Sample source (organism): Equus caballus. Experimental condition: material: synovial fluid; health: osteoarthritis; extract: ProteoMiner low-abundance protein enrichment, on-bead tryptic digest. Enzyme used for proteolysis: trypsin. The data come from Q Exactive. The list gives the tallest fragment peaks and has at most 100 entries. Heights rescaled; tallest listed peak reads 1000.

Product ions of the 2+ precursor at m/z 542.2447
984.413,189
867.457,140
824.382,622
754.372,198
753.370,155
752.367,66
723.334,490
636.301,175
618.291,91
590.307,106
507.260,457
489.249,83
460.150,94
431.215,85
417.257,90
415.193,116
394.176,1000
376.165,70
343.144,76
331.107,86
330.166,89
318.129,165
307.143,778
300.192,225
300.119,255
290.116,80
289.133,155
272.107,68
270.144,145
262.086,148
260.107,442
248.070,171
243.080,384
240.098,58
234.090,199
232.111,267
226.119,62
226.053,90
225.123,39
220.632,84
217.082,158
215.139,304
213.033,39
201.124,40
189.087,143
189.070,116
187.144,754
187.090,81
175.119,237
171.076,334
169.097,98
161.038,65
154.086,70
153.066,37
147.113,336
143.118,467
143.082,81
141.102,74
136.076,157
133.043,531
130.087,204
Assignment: VC[+57.0215]TSELSC[+57.0215]K
Certainty: 99%
Lower-ranked matches: none
Mods: carbamidomethylation on C2 and carbamidomethylation on C8 | Chemical formula: C42H74N12O17S2 | Calculated monoisotopic mass: 1082.4736 Da | Bonds covered: 8 of 8 | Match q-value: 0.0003 | Protein match: SMB domain-containing protein (F6VTD3) | Observed mass: 1082.475 Da | Order not shown by the fragments: none
Assignments:
130.09: y1-NH3
133.04: Imm-C(cam)
147.11: y1
171.08: internal TS-H2O
189.09: internal TS
201.12: internal LS
217.08: internal SE
232.11: a2
234.09: internal C[+57.0215]T-CO
248.07: internal SC[+57.0215]
260.11: b2
262.09: internal C[+57.0215]T
289.13: y2-H2O
290.12: y2-NH3
300.12: internal TSE-H2O
307.14: y2
318.13: internal TSE
330.17: internal SEL
343.14: b3-H2O
376.17: y3-H2O
394.18: y3
431.22: internal TSEL
489.25: y4-H2O
507.26: y4
618.29: y5-H2O
636.30: y5
723.33: y6
824.38: y7
984.41: y8